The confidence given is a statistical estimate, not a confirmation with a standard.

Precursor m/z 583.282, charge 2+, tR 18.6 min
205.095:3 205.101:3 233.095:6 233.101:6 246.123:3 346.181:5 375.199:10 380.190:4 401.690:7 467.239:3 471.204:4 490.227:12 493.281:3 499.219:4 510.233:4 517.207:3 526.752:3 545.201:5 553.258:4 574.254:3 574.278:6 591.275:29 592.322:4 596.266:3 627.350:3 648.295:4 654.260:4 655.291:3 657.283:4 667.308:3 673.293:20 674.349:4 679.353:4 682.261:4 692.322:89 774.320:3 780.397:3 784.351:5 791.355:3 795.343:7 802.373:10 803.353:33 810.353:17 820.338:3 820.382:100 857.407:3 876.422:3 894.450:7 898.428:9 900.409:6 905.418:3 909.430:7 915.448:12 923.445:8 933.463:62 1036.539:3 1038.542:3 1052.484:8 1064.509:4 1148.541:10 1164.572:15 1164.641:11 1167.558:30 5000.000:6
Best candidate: TMIQTTDAER (prob. 0.99)
Share of listed intensity explained: 59%; Cleavages seen: 7 of 9; Observed mass: 1164.549 Da
Annotation:
mz,ion
205.101,a2
233.095,b2
346.181,b3
375.199,y3
401.690,y7-H2O^2+
467.239,y8^2+
490.227,y4
574.254,y5-NH3
574.278,precursor-H2O^2+
591.275,y5
692.322,y6
791.355,b7
802.373,y7-H2O
803.353,y7-NH3
820.382,y7
915.448,y8-H2O
933.463,y8
1064.509,y9

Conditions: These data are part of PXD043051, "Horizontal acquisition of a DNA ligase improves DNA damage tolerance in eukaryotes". organism=Adineta vaga. Sample details: material: whole animal soluble protein extract. Protease: trypsin. The experiment used timsTOF Pro as its mass spectrometer.